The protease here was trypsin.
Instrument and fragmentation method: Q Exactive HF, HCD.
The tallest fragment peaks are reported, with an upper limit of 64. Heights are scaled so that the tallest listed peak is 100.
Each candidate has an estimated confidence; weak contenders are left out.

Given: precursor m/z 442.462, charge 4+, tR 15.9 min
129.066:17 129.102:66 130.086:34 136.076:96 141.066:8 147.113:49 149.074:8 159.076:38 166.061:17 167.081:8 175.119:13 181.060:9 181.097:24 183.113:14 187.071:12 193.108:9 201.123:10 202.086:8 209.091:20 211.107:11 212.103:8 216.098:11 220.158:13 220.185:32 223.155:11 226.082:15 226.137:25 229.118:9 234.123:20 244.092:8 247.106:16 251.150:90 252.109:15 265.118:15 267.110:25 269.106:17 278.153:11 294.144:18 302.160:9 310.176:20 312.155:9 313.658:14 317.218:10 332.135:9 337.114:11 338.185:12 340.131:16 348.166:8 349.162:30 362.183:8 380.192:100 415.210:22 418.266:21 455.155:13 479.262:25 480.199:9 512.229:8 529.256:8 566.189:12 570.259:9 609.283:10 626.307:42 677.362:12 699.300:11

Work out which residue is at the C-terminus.
K, lysine.

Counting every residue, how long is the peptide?
14 residues long.

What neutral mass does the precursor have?
Taking the proton mass 1.00728 off the m/z and then multiplying by 4 gives 1765.819 Da.

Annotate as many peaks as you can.
147.113	y1
278.153	y2
415.210	y3
529.256	y4
626.307	y5
313.658	y5++
251.150	b2
380.192	b3
479.262	b4
129.102	y1-H2O
130.086	y1-NH3
512.229	y4-NH3
609.283	y5-NH3
362.183	b3-H2O
223.155	a2
201.123	internal EV-CO
211.107	internal EV-H2O
212.103	internal PN
216.098	internal NE-CO
226.082	internal NE-H2O
229.118	internal EV
244.092	internal NE
252.109	internal NH
267.110	internal HE
269.106	internal HM
349.162	internal PNH
480.199	internal PNHM
136.076	Y immonium

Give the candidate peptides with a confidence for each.
LHEVQQNEYPNHMK
Estimated confidence: 0.99

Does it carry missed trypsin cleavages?
Missed sites: 0.